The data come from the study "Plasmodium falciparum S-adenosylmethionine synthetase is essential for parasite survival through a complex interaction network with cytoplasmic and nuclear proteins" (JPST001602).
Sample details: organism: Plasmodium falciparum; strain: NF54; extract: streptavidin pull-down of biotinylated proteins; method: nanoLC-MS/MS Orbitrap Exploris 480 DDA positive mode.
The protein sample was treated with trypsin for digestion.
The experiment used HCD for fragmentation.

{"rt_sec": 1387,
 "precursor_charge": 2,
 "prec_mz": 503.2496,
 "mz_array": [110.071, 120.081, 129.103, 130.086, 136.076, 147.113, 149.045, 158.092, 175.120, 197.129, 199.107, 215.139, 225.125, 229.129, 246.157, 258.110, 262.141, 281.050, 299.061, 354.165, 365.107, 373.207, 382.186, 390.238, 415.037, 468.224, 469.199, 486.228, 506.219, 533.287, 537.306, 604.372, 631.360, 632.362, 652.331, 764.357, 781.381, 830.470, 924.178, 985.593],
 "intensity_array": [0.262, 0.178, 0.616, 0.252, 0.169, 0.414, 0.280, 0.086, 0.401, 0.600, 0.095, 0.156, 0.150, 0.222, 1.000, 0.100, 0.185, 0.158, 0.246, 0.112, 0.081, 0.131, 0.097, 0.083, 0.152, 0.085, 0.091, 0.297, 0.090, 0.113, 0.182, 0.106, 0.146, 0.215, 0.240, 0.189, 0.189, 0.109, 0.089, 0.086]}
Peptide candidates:
* [Gln->pyro-Glu]-QLEDFKDK (confidence 0.99)
Modified residues: cyclisation to pyroglutamate on the N-terminus
Molecular formula: C45H68N10O16
Bond coverage: 6 of 7
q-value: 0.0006
Ion assignments: immonium F = 120.081, y1-H2O = 129.103, y1-NH3 = 130.086, y1 = 147.113, a2 = 197.129, b2 = 225.125, y2 = 262.141, b3 = 354.165, y3-NH3 = 373.207, y6-H2O 2+ = 382.186, y3 = 390.238, b4 = 469.199, y4 = 537.306, y5 = 652.331, y6-NH3 = 764.357, y6 = 781.381